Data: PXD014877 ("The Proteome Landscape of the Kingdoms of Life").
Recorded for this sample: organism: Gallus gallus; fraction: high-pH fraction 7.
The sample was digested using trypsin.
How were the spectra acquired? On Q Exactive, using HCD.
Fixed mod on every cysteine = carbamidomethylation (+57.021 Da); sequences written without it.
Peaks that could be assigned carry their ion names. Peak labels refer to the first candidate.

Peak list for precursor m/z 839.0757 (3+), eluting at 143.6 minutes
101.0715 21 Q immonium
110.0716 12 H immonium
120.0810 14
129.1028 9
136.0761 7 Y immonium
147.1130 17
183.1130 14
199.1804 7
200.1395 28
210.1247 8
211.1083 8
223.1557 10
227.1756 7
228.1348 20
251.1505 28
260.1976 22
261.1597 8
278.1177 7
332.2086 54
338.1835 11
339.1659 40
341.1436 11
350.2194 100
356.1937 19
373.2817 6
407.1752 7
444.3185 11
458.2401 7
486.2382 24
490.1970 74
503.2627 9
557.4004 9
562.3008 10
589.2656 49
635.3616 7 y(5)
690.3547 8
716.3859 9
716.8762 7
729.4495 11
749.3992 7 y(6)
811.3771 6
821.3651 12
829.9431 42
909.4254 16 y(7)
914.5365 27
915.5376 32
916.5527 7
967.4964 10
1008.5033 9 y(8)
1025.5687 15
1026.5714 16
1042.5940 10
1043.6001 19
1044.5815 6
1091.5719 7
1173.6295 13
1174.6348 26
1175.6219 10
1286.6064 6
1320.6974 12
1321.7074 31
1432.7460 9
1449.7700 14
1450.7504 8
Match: SQGCVDHPIVLTEAVCNPLYSR
Confidence in the match: 60%
Could also be: CRPCEPVCQGPCVADVIGSLIK - 5%; something unlisted - 35%